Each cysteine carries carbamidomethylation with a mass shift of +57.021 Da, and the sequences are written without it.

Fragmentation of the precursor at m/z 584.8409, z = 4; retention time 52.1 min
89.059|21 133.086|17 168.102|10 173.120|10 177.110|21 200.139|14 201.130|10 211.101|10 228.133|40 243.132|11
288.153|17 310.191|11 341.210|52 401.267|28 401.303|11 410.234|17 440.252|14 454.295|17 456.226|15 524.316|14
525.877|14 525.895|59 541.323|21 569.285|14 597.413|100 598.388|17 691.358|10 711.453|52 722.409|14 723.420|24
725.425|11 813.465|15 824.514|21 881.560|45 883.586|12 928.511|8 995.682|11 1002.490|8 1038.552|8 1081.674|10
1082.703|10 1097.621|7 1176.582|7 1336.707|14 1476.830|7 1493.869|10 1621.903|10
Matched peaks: y5 at 597.413, y6 +N at 711.453, y8 +GI at 881.560, y10 +SL at 1081.674, b2 +IN at 228.133, b4 +LL at 454.295, b5-NH3 at 524.316, b10-NH3 at 1038.552, a2 at 200.139
Interpretation: INLLSLSDAQSLSLGINPVLLR 90%
Mods: none; Mass error: -5.6 ppm; Share of listed intensity explained: 33%; Backbone bonds with an ion: 6 of 21; Taxon: Helicobacter pylori

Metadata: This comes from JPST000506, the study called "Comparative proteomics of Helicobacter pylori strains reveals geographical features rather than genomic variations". Sample details: organism: Helicobacter pylori. Digested with trypsin.